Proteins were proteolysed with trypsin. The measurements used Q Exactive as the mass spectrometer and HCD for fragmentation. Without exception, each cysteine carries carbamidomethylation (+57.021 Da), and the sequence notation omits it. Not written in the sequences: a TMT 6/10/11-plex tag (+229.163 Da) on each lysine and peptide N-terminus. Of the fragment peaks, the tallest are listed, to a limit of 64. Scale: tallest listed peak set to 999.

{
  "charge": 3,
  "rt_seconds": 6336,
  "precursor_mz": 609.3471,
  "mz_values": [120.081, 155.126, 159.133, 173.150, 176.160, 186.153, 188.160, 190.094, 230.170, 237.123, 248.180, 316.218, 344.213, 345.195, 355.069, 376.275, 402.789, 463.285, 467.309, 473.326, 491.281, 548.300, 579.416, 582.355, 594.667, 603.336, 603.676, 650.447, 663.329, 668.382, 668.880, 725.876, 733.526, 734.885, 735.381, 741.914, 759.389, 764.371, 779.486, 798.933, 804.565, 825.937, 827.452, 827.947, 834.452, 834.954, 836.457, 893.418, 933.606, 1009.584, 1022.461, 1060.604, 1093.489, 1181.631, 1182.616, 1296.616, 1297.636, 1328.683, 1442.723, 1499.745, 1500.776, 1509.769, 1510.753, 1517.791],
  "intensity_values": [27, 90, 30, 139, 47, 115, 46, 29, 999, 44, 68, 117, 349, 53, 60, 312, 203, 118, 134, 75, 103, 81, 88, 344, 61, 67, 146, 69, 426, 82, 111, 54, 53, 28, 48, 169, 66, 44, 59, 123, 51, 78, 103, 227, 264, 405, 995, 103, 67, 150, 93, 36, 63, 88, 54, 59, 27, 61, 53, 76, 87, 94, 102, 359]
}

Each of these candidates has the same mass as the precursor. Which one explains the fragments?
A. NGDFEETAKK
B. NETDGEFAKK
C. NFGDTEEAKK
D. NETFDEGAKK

C fits best.

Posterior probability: 0.99
Ions assigned:
  120.081 imm F
  230.170 cleaved tag
  316.218 a1
  344.213 b1
  376.275 y1
  402.789 y3^2
  463.285 a2
  467.309 y4^2
  491.281 b2
  548.300 b3
  582.355 y6^2
  603.336 p-H2O^3
  603.676 p-NH3^3
  663.329 b4
  668.382 y8^2
  668.880 y8^2 13C
  725.876 b9^2
  733.526 y2
  741.914 y9^2
  764.371 b5
  804.565 y3
  893.418 b6
  933.606 y4
  1022.461 b7
  1093.489 b8